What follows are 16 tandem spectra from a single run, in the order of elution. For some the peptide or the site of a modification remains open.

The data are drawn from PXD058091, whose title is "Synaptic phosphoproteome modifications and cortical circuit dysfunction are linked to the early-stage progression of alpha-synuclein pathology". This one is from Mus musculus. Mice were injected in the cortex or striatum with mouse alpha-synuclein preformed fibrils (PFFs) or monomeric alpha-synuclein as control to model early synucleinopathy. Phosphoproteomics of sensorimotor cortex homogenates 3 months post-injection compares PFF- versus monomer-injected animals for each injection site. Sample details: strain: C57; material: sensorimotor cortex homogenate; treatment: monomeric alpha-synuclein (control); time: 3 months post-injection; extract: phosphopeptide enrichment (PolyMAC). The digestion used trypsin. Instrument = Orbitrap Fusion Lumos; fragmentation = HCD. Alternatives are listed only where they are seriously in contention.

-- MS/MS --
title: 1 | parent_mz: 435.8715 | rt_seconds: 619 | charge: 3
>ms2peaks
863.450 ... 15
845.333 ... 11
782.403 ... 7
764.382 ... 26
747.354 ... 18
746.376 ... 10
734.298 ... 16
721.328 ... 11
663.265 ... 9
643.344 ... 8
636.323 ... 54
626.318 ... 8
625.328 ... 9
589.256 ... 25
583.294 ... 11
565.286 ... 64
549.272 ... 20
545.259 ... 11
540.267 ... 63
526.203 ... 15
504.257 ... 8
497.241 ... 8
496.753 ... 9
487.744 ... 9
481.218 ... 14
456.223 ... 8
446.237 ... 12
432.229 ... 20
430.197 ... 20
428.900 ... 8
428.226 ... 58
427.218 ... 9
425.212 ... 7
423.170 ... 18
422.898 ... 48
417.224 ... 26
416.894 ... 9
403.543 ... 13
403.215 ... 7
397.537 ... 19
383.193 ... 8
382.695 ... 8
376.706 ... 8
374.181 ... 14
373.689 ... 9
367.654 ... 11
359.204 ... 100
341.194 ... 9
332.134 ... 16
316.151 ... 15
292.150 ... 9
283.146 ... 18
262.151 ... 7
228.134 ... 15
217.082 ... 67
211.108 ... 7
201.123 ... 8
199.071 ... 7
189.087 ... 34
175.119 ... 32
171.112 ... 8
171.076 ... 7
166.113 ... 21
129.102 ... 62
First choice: KSEVQAHS[+79.9663]PSR
Estimated confidence: very high, 99%
Molecular formula: C50H85N18O21P; Precursor error: +4.0 ppm; Intensity explained: 66%; Bonds covered: 8 of 10; Protein's organism: Mus musculus; Neutral mass: 1304.593 Da
Identified fragments:
- y1, 175.119
- internal SE-CO, 189.087
- internal SE-H2O, 199.071
- internal SE, 217.082
- internal VQ, 228.134
- y2, 262.151
- y5-H3PO4(2+), 283.146
- internal SEV, 316.151
- y5(2+), 332.134
- y3-H2O, 341.194
- y3, 359.204
- y6(2+), 367.654
- y7-H3PO4(2+), 382.695
- p-H3PO4(3+), 403.215
- y7-NH3(2+), 423.170
- b8-H3PO4(2+), 425.212
- b4-NH3, 427.218
- y4-H3PO4, 428.226
- p-NH3(3+), 430.197
- y8-H3PO4(2+), 432.229
- y8(2+), 481.218
- y9-H3PO4(2+), 496.753
- y4, 526.203
- y10-H3PO4(2+), 540.267
- y5-H3PO4, 565.286
- y10(2+), 589.256
- b6-H2O, 625.328
- b6-NH3, 626.318
- y6-H3PO4, 636.323
- b6, 643.344
- y5, 663.265
- y6, 734.298
- y7-H3PO4, 764.382
- y7-NH3, 845.333
- y8-H3PO4, 863.450

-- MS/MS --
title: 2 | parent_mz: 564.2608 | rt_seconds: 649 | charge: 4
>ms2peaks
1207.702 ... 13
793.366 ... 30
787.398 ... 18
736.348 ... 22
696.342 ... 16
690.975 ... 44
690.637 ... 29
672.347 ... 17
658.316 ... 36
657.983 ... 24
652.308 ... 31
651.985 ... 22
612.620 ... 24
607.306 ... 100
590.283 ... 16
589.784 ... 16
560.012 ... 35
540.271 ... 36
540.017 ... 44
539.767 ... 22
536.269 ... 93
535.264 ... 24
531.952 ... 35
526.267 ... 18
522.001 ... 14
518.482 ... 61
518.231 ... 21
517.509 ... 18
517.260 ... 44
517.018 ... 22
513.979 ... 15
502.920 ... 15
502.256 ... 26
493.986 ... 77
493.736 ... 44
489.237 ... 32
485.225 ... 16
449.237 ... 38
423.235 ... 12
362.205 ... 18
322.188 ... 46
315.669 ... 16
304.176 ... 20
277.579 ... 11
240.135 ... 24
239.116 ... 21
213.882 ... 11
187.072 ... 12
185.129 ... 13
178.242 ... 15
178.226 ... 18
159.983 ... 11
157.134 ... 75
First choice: ALHTC[+57.0215]S[+79.9663]PTKKEQGEASSSQK
Estimated confidence: high, 90%
Also possible: ALHTC[+57.0215]SPT[+79.9663]KKEQGEASSSQK [very low, 5%]
Molecular formula: C88H149N28O37PS; Precursor error: +2.0 ppm; Intensity explained: 53%; Bonds covered: 11 of 19; Protein's organism: Mus musculus; Neutral mass: 2253.014 Da
Identified fragments for the first candidate:
- a2, 157.134
- b2, 185.129
- internal GE, 187.072
- internal HT, 239.116
- b3-H2O, 304.176
- b3, 322.188
- y3, 362.205
- b4, 423.235
- y4, 449.237
- y14(3+), 502.256
- y18(4+), 518.231
- y5, 536.269
- p-H3PO4(4+), 539.767
- p-H3PO4(4+) iso1, 540.017
- p-H3PO4(4+) iso2, 540.271
- p-NH3(4+), 560.012
- y11(2+), 589.784
- y6-NH3, 590.283
- y6, 607.306
- y18(3+), 690.637
- y18(3+) iso1, 690.975
- y7, 736.348
- y15-H3PO4(2+), 787.398
- y8, 793.366

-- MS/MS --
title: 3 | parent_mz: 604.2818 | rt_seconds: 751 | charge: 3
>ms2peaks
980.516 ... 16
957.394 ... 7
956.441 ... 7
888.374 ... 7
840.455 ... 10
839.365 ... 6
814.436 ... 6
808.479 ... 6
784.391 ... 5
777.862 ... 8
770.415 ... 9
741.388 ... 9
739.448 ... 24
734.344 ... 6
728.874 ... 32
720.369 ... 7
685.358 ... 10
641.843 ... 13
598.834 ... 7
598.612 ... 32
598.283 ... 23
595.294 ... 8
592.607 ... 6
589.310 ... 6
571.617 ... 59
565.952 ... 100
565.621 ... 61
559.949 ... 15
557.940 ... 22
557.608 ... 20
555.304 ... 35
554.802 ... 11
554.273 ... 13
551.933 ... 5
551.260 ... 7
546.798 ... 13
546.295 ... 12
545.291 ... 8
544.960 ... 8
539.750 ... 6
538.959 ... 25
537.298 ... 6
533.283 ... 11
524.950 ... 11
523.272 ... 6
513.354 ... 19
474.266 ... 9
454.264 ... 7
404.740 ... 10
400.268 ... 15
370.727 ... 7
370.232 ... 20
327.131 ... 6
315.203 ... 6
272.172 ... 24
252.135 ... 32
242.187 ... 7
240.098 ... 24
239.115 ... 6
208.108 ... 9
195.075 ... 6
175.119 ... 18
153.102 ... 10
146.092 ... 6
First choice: QQSSSSKGDS[+79.9663]PELKPR
Estimated confidence: very high, 99%
Molecular formula: C70H120N23O31P; Precursor error: -1.2 ppm; Intensity explained: 40%; Bonds covered: 8 of 15; Protein's organism: Mus musculus; Neutral mass: 1809.824 Da
Identified fragments:
- y1, 175.119
- b2-H2O, 239.115
- b2-NH3, 240.098
- internal LK, 242.187
- y2, 272.172
- b3-NH3, 327.131
- y6(2+), 370.232
- y3, 400.268
- y7-H3PO4(2+), 404.740
- y4, 513.354
- y9(2+), 539.750
- p-H3PO4(3+), 571.617
- p-H2O(3+), 598.283
- p-NH3(3+), 598.612
- y12-H3PO4(2+), 641.843
- y13-H3PO4(2+), 685.358
- y14-H3PO4(2+), 728.874
- y13(2+), 734.344
- y6, 739.448
- y14(2+), 777.862
- b9-NH3, 888.374
- y9-H3PO4, 980.516

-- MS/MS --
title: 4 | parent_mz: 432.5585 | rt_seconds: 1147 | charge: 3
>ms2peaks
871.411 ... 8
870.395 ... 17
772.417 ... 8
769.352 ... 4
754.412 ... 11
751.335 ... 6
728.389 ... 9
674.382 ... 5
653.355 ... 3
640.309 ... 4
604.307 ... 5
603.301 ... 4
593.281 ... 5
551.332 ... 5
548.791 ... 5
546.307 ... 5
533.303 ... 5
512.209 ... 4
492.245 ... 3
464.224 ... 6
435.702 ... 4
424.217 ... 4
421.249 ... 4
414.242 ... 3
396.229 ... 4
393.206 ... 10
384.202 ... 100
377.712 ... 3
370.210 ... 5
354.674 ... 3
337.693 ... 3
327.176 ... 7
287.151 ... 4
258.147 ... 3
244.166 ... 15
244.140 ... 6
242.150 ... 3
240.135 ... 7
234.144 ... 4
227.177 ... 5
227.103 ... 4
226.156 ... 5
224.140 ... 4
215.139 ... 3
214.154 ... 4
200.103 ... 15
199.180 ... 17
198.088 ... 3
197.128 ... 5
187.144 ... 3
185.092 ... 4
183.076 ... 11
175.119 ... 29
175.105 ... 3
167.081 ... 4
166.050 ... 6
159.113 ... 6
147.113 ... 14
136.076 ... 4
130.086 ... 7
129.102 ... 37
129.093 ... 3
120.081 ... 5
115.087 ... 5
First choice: AQIITEKTS[+79.9663]PK
Estimated confidence: moderate, 75%
Also possible: AQIITEKT[+79.9663]SPK [very low, 25%]
Protein's organism: Mus musculus; Neutral mass: 1294.654 Da
Identified fragments for the first candidate:
- y1-H2O, 129.102
- y1-NH3, 130.086
- y1, 147.113
- b2-NH3, 183.076
- b2, 200.103
- y2-H2O, 226.156
- y2, 244.166
- y7(2+), 435.702
- y8(2+), 492.245
- y4, 512.209
- y9(2+), 548.791
- y10-NH3(2+), 604.307
- y5, 640.309
- y6-H2O, 751.335
- y6, 769.352
- y7-H3PO4, 772.417
- y7, 870.395

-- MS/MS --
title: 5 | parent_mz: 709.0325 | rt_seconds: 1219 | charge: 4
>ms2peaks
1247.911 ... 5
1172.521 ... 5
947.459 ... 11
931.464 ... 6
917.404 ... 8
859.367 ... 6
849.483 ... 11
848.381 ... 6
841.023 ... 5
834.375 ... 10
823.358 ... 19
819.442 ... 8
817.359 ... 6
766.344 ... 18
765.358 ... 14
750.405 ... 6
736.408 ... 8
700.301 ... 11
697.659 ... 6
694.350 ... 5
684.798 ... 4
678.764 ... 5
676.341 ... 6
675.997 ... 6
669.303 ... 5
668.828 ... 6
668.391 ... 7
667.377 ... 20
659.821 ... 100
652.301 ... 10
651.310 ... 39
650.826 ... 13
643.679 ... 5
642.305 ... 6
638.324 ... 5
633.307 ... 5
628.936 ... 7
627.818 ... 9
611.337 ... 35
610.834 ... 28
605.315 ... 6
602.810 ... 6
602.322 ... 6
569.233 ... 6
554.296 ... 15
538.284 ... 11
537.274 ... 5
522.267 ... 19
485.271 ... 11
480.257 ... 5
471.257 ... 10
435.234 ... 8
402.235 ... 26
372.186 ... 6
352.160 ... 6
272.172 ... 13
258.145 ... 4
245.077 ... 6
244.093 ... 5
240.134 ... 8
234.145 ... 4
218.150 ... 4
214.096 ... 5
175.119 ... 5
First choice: VDHKDVGTEPRS[+79.9663]DDDS[+79.9663]PGDESYPR
Estimated confidence: low, 55%
Also possible: VDHKDVGT[+79.9663]EPRSDDDS[+79.9663]PGDESYPR [very low, 25%]; VDHKDVGT[+79.9663]EPRS[+79.9663]DDDSPGDESYPR [very low, 10%]
Protein's organism: Mus musculus; Neutral mass: 2832.101 Da
Identified fragments for the first candidate:
- y1, 175.119
- internal VGT-H2O, 240.134
- internal VGT, 258.145
- y2, 272.172
- b3, 352.160
- y3, 435.234
- b4, 480.257
- y4, 522.267
- y5, 651.310
- b6-H2O, 676.341
- b6, 694.350
- y6, 766.344
- y7, 823.358

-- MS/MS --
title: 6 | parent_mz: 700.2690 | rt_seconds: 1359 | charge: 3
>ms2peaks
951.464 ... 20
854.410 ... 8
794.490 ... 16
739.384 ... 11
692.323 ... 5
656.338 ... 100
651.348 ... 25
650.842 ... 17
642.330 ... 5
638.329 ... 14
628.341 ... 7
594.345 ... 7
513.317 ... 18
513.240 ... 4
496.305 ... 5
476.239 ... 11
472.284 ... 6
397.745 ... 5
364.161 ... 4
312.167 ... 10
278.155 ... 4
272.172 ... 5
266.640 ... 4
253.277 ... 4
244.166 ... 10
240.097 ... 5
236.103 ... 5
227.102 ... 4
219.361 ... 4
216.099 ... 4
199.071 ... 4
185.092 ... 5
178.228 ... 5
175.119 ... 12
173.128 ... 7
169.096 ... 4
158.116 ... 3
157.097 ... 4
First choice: STS[+79.9663]PC[+57.0215]QT[+79.9663]PEPDNEAHIR
Estimated confidence: low, 45%
Also possible: S[+79.9663]TSPC[+57.0215]QT[+79.9663]PEPDNEAHIR [very low, 15%]; S[+79.9663]TS[+79.9663]PC[+57.0215]QTPEPDNEAHIR [very low, 10%]; ST[+79.9663]SPC[+57.0215]QT[+79.9663]PEPDNEAHIR [very low, 10%]
Neutral mass: 2097.785 Da
Identified fragments for the first candidate:
- y1, 175.119
- y8(2+), 476.239
- y6, 739.384
- y7, 854.410
- y8, 951.464

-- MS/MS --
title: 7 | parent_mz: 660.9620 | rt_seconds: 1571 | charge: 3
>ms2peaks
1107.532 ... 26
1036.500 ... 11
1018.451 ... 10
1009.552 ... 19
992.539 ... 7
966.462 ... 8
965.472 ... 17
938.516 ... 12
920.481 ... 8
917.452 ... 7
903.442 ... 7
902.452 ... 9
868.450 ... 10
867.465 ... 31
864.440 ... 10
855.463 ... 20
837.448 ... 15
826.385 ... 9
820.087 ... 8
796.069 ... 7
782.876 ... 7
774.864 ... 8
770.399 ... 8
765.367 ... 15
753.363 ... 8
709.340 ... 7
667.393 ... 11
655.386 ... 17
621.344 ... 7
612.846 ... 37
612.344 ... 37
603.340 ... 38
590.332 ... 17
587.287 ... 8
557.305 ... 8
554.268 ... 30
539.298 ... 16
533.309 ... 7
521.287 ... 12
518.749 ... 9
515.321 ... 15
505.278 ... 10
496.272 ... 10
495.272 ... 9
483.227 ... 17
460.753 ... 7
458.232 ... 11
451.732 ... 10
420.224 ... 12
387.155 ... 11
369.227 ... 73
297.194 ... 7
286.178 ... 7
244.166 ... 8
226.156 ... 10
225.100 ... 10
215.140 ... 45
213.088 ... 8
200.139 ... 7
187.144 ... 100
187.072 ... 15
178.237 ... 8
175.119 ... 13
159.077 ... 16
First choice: TLS[+79.9663]PAKSPSSS[+79.9663]TGSIASSR
Estimated confidence: very low, 10%
Also possible: TLS[+79.9663]PAKSPSSST[+79.9663]GSIASSR [very low, 10%]; TLS[+79.9663]PAKSPSSSTGS[+79.9663]IASSR [very low, 10%]; TLSPAKS[+79.9663]PSSS[+79.9663]TGSIASSR [very low, 10%]
Neutral mass: 1979.864 Da
Identified fragments for the first candidate:
- y1, 175.119
- a2, 187.144
- b2, 215.140
- internal PAK, 297.194
- y4, 420.224
- b10(2+), 518.749
- y5, 533.309
- b7-H3PO4, 667.393
- b7, 765.367
- b10-H3PO4, 938.516
- b10-H2O, 1018.451
- b10, 1036.500

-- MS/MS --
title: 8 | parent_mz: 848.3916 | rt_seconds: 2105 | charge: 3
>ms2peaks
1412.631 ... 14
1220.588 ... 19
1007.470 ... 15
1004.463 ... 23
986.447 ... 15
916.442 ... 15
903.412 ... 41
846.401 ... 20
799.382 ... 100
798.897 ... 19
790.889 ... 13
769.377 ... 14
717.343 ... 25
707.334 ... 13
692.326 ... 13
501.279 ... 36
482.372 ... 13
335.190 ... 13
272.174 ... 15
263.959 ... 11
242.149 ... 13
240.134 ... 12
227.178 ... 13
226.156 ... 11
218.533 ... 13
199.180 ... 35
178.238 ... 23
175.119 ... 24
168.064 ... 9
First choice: IISANGC[+57.0215]KVDNSS[+79.9663]LTGESEPQTR
Estimated confidence: very low, 35%
Also possible: IISANGC[+57.0215]KVDNS[+79.9663]SLTGESEPQTR [very low, 30%]; IIS[+79.9663]ANGC[+57.0215]KVDNSSLTGESEPQTR [very low, 25%]
Protein's organism: Mus musculus; Neutral mass: 2542.153 Da
Identified fragments for the first candidate:
- y1, 175.119
- a2, 199.180
- b2, 227.178
- y4, 501.279
- y6, 717.343
- y7, 846.401
- y8, 903.412
- y9-H2O, 986.447
- y9, 1004.463

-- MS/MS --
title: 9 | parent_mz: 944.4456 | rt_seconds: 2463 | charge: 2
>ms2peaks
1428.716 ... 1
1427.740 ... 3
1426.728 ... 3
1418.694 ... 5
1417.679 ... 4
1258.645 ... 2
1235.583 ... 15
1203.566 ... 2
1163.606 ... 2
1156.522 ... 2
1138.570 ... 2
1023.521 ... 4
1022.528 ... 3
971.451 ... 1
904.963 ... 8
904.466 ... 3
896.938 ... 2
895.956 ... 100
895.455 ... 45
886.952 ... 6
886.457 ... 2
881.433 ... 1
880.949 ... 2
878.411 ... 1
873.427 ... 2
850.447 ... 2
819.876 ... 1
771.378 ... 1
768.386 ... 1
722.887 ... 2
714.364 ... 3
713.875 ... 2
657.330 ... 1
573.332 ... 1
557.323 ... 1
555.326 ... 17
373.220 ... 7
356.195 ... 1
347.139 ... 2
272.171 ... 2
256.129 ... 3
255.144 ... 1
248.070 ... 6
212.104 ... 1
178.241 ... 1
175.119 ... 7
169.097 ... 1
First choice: SC[+57.0215]VPAPRPSAPDLS[+79.9663]PTR
Estimated confidence: high, 90%
Molecular formula: C76H127N24O28PS; Precursor error: +3.0 ppm; Intensity explained: 41%; Bonds covered: 6 of 16; Neutral mass: 1886.877 Da
Identified fragments:
- y1, 175.119
- b2, 248.070
- internal PSA, 256.129
- b3, 347.139
- y3-NH3, 356.195
- y3, 373.220
- y5-H3PO4, 555.326
- b7, 768.386
- y14(2+), 771.378
- p-H3PO4(2+), 895.455
- y10-H3PO4, 1022.528
- b12, 1235.583
- b14-H3PO4, 1417.679
- b14-H3PO4 iso1, 1418.694

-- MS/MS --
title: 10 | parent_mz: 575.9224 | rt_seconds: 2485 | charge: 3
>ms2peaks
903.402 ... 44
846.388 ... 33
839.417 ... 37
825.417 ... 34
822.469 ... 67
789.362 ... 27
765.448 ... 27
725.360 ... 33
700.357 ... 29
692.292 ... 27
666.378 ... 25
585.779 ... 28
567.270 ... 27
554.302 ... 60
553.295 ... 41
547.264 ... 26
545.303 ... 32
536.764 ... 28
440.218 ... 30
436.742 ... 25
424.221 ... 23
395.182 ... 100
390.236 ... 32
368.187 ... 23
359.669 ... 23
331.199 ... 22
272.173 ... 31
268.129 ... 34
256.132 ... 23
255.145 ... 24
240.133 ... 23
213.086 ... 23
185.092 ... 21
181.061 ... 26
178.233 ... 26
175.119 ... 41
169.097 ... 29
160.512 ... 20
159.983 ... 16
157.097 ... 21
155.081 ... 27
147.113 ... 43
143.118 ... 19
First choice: SSSLT[+79.9663]PGLGGPDSM[+15.9949]APR
Estimated confidence: low, 40%
Also possible: S[+79.9663]SSLTPGLGGPDSM[+15.9949]APR [very low, 20%]; SS[+79.9663]SLTPGLGGPDSM[+15.9949]APR [very low, 15%]; SSS[+79.9663]LTPGLGGPDSM[+15.9949]APR [very low, 10%]
Protein's organism: Mus musculus; Neutral mass: 1724.745 Da
Identified fragments for the first candidate:
- y1, 175.119
- y2-NH3, 255.145
- y2, 272.173
- y7(2+), 395.182
- y12(2+), 585.779
- y6, 692.292
- y7-CH4SO, 725.360
- y7, 789.362
- b10-H3PO4, 839.417
- y8, 846.388
- y9, 903.402

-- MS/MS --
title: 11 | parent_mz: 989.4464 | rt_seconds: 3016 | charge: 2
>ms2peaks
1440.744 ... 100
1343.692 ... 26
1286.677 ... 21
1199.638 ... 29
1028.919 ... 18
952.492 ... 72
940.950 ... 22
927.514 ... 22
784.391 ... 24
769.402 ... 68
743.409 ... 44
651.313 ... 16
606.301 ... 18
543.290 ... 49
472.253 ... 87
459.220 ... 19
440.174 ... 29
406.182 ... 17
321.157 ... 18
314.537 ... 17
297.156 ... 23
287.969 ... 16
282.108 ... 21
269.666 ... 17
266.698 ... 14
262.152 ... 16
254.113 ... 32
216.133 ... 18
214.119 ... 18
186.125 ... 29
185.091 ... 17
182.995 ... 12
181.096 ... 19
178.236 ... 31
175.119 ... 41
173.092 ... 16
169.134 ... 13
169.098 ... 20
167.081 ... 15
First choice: SADS[+79.9663]PPGSSGQALSLAPAER
Estimated confidence: moderate, 70%
Also possible: S[+79.9663]ADSPPGSSGQALSLAPAER [very low, 20%]
Protein's organism: Mus musculus; Neutral mass: 1976.878 Da
Identified fragments for the first candidate:
- internal AP, 169.098
- y1, 175.119
- b5-H3PO4, 440.174
- y4, 472.253
- y5, 543.290
- y7, 743.409
- y16(2+), 769.402
- y12, 1199.638
- y13, 1286.677
- y14, 1343.692
- y15, 1440.744

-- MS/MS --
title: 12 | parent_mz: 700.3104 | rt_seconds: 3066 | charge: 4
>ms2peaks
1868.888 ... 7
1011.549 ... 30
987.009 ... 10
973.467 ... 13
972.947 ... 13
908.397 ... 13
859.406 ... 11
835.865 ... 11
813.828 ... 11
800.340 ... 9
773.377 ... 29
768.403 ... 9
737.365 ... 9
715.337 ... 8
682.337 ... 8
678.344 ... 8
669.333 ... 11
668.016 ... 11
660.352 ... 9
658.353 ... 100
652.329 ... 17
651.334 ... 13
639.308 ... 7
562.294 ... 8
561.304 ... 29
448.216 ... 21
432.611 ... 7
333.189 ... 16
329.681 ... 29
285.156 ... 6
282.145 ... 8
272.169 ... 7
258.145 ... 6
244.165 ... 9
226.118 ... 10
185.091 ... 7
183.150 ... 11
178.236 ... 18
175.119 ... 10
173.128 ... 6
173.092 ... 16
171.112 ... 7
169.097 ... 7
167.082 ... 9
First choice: TAAPS[+79.9663]PDRRDSAS[+79.9663]PGAASGLDPLDSAR
Estimated confidence: low, 60%
Also possible: TAAPSPDRRDS[+79.9663]AS[+79.9663]PGAASGLDPLDSAR [very low, 15%]; TAAPS[+79.9663]PDRRDS[+79.9663]ASPGAASGLDPLDSAR [very low, 10%]
Protein's organism: Mus musculus; Neutral mass: 2797.212 Da
Identified fragments for the first candidate:
- internal AP, 169.097
- internal GL, 171.112
- b2, 173.092
- y1, 175.119
- b3-H2O, 226.118
- internal SGL, 258.145
- y6(2+), 329.681
- y3, 333.189
- y4, 448.216
- y5, 561.304
- y6, 658.353
- y7, 773.377
- b16-H3PO4(2+), 800.340
- b15(2+), 813.828
- b17-H3PO4(2+), 835.865

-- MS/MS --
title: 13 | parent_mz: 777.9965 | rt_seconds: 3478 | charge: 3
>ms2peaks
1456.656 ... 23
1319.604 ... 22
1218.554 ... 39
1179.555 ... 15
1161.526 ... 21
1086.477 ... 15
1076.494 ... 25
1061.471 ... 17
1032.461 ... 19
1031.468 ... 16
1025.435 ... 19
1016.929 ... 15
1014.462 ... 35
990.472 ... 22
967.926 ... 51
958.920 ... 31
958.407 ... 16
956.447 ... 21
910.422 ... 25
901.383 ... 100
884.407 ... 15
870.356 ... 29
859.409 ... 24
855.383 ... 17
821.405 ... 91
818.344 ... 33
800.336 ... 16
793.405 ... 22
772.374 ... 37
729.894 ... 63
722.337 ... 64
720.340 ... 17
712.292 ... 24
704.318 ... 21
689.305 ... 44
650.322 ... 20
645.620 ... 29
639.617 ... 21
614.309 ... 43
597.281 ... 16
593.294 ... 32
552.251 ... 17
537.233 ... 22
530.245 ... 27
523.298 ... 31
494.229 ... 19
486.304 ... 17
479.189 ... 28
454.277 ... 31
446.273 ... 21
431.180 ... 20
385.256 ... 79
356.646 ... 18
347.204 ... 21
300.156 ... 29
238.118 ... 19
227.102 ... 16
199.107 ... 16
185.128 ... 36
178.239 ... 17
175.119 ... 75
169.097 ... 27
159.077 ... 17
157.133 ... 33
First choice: IADPEHDHTGFLT[+79.9663]EY[+79.9663]VATR
Estimated confidence: very high, 99%
Molecular formula: C96H144N26O38P2; Precursor error: +2.9 ppm; Intensity explained: 36%; Bonds covered: 8 of 18; Protein's organism: Mus musculus; Neutral mass: 2330.968 Da
Identified fragments:
- a2, 157.133
- y1, 175.119
- b2, 185.128
- b3, 300.156
- y3, 347.204
- y4, 446.273
- internal DPEH, 479.189
- b10(2+), 537.233
- y5, 689.305
- y6-H2O, 800.336
- y6, 818.344
- y7-H3PO4, 901.383
- y16-H3PO4(2+), 967.926
- y8-H3PO4, 1014.462
- y17-H3PO4(2+), 1025.435
- y9-H3PO4, 1161.526
- y10-H3PO4, 1218.554
- y11-H3PO4, 1319.604
- y12-H3PO4, 1456.656

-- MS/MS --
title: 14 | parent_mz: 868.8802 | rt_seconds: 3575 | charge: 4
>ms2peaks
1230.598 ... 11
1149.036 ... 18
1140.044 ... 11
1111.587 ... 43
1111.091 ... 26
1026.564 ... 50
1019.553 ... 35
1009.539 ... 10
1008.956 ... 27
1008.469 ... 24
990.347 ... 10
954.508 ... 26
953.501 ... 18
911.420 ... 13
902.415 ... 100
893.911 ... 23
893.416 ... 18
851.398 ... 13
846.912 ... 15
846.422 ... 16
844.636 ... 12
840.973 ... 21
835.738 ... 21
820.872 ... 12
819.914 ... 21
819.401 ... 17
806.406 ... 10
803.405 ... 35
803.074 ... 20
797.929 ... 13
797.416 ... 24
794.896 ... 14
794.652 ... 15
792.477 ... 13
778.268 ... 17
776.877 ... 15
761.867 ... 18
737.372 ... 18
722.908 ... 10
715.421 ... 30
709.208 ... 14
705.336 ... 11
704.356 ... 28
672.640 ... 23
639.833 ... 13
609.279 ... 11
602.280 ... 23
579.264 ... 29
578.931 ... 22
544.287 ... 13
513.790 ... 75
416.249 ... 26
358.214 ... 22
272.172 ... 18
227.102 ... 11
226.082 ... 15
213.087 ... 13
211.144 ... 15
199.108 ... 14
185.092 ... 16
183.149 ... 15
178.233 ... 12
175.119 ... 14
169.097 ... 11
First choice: SSS[+79.9663]PTSHWKPLAPDPS[+79.9663]DDEHDPVDSISRPR
Estimated confidence: low, 40%
Also possible: SS[+79.9663]SPTSHWKPLAPDPS[+79.9663]DDEHDPVDSISRPR [very low, 10%]; SSSPTS[+79.9663]HWKPLAPDPS[+79.9663]DDEHDPVDSISRPR [very low, 10%]; S[+79.9663]SSPTSHWKPLAPDPS[+79.9663]DDEHDPVDSISRPR [very low, 10%]
Neutral mass: 3471.492 Da
Identified fragments for the first candidate:
- y1, 175.119
- y2, 272.172
- y6(2+), 358.214
- y9(2+), 513.790
- internal PTSHW, 609.279
- y11(2+), 639.833
- y12(2+), 704.356
- y6, 715.421
- internal PTSHWK, 737.372
- y13(2+), 761.867
- y16-H3PO4(2+), 902.415
- y18-H3PO4(2+), 1008.469
- y9-NH3, 1009.539
- y9, 1026.564
- y21-H3PO4(2+), 1149.036

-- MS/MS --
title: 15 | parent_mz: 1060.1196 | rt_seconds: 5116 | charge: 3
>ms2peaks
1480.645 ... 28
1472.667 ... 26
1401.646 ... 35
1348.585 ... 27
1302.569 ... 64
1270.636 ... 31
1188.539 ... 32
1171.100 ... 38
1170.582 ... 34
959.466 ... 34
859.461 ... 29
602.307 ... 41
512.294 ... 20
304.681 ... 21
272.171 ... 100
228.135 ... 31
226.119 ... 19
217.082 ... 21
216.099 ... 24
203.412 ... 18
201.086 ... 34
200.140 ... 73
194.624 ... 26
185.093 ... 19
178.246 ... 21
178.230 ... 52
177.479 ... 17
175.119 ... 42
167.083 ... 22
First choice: NIIEATHMYDNVAEAC[+57.0215]STTEEVFNS[+79.9663]PR
Estimated confidence: high, 90%
Molecular formula: C130H201N36O51PS2; Precursor error: -1.6 ppm; Intensity explained: 52%; Bonds covered: 7 of 26; Protein's organism: Mus musculus; Neutral mass: 3177.337 Da
Identified fragments:
- y1, 175.119
- a2, 200.140
- internal EA, 201.086
- b2, 228.135
- y2, 272.171
- y5-H3PO4, 602.307
- y8-H3PO4, 959.466
- b10, 1188.539
- b11, 1302.569
- b12, 1401.646
- b13, 1472.667

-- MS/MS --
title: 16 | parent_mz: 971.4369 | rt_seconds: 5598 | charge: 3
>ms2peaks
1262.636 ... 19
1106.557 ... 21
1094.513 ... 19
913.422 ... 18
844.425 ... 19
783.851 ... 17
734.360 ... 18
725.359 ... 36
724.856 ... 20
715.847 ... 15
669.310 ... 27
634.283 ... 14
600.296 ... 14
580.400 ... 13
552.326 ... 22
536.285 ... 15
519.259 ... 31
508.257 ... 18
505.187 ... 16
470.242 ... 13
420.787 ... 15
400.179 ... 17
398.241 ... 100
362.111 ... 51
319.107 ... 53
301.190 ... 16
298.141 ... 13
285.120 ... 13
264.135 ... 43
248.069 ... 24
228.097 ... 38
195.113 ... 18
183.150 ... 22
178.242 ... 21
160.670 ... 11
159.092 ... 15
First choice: SC[+57.0215]AWPTSNFSPLPPS[+79.9663]PPIMISS[+79.9663]PPGK
Estimated confidence: very low, 15%
Also possible: SC[+57.0215]AWPTSNFSPLPPSPPIMIS[+79.9663]S[+79.9663]PPGK [very low, 15%]; SC[+57.0215]AWPTSNFS[+79.9663]PLPPSPPIMISS[+79.9663]PPGK [very low, 10%]; SC[+57.0215]AWPTSNFSPLPPS[+79.9663]PPIMIS[+79.9663]SPPGK [very low, 10%]
Neutral mass: 2911.289 Da
Identified fragments for the first candidate:
- W immonium, 159.092
- b2, 248.069
- y3, 301.190
- b3, 319.107
- internal PPS[+79.9663], 362.111
- y4, 398.241
- b4, 505.187
- internal PTSNFS, 634.283